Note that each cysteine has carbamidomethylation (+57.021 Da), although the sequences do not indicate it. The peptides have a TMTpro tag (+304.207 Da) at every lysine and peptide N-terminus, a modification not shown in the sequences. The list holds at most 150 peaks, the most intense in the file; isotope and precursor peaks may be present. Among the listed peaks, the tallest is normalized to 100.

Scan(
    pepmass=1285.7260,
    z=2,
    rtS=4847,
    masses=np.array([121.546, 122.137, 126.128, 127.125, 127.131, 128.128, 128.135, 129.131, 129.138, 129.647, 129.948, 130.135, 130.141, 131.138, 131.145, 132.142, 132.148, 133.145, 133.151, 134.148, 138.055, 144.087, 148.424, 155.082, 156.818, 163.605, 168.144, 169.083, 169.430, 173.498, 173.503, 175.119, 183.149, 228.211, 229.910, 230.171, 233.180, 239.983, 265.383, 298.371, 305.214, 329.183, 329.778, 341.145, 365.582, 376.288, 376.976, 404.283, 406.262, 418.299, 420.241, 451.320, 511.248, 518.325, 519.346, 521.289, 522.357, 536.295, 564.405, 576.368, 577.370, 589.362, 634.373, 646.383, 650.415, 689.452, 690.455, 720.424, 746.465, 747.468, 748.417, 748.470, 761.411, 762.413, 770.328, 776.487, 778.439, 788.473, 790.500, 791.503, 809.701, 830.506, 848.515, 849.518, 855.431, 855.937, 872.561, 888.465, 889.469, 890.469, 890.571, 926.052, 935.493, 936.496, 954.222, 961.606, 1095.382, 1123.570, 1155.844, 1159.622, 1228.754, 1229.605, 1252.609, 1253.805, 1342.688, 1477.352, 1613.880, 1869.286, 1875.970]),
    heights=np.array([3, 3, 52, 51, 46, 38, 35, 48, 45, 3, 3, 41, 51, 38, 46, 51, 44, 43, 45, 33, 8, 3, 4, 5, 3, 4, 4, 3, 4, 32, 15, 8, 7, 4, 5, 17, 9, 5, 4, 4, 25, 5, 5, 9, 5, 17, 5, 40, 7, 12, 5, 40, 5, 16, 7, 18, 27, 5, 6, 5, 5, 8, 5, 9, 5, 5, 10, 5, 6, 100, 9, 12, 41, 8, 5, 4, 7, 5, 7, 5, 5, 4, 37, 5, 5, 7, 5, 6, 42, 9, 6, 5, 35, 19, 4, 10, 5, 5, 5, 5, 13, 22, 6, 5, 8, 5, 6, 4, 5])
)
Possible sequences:
* VNAGDQPGADLGPLITPQAK | confident, 99%
PTMs: only the fixed ones | Chemical formula: C101[13C]14H190N26[15N]4O35 | Monoisotopic mass: 2569.4361 Da | Bond coverage: 14 of 19 | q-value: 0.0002 | Observed mass: 2569.437 Da
Peaks accounted for: y4+ (747.47) | tag reporter (126.13) | tag reporter (132.14) | tag reporter (130.14) | tag reporter (127.13) | tag reporter (129.13) | tag reporter (131.15) | tag reporter (127.13) | tag reporter (133.15) | tag reporter (129.14) | tag reporter (132.15) | tag reporter (133.15) | b6+ (889.47) | b5+ (761.41) | tag reporter (130.14) | b1+ (404.28) | y1+ (451.32) | tag reporter (131.14) | tag reporter (128.13) | y5+ (848.52) | tag reporter (128.14) | tag reporter (134.15) | y2+ (522.36) | tag ion (305.21) | b10+ (1229.61) | a1+ (376.29) | b2+ (518.33) | y9+ (1228.75) | y4+ iso1 (748.47) | y6+ (961.61) | internal-DQP (341.15) | b6+ iso1 (890.47) | b4+ (646.38) | b3+ (589.36) | b11+ (1342.69) | b5+ iso1 (762.41) | y3+ (650.42) | y11-NH3++ (720.42) | internal-PGADLG (511.25) | y5+ iso1 (849.52) | internal-PG (155.08) | y5-H2O+ (830.51)

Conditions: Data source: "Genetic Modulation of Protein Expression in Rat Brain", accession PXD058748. Species sampled: Rattus norvegicus. Sample conditions: material: whole brain. The protease here was trypsin. Fragmentation was carried out by HCD, with Orbitrap Fusion as the instrument.